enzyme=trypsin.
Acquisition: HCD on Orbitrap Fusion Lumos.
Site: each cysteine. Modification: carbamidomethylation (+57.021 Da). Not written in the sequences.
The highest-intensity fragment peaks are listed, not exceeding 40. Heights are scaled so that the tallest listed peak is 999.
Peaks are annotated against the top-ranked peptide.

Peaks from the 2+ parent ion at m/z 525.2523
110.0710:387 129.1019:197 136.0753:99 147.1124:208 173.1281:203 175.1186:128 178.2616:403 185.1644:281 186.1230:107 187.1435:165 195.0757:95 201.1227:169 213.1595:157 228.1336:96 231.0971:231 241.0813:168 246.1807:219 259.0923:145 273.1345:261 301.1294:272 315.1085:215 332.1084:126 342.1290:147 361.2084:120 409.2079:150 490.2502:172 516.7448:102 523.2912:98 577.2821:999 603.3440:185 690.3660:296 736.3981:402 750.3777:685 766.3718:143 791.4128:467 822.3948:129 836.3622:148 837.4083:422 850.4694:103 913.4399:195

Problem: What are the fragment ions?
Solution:
  147.1124 y1 +K
  246.1807 y2 +V
  361.2084 y3 +D
  490.2502 y4 +E
  577.2821 y5 +S
  690.3660 y6 +L
  791.4128 y7 +T
  259.0923 b2 +EE
  129.1019 y1-18
  241.0813 b2-18
  342.1290 b3-18
  231.0971 a2
  516.7448 p-17(2+)
  332.1084 internal-SED

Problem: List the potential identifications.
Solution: EETLSEDVK, probability 99%

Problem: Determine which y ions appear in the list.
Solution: y1, y2, y3, y4, y5, y6 and y7.

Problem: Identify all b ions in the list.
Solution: b2.